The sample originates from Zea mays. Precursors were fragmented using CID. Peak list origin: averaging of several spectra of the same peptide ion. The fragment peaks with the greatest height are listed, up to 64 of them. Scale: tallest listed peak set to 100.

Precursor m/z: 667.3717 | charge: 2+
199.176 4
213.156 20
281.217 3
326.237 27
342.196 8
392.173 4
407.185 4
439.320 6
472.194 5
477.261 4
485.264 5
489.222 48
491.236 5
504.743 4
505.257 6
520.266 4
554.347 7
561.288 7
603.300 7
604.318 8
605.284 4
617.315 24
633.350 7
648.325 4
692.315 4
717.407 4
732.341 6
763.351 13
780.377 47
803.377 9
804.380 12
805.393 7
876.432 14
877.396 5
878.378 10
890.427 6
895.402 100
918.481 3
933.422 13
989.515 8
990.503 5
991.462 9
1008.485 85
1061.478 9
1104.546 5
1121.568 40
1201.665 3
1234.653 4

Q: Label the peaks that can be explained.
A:
392.173 y4
489.222 y5
617.315 y6
780.377 y7
895.402 y8
1008.485 y9
504.743 y9^2
1121.568 y10
561.288 y10^2
1234.653 y11
213.156 b2
326.237 b3
439.320 b4
554.347 b5
717.407 b6
1201.665 b11
472.194 y5-17
763.351 y7-17
877.396 y8-18
878.378 y8-17
991.462 y9-17
1104.546 y10-17
342.196 internal-IID
407.185 internal-DYK
505.257 internal-IIDY
520.266 internal-IDYK

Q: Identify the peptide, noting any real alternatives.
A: VLIIDYKPTSAN
Confidence: almost certain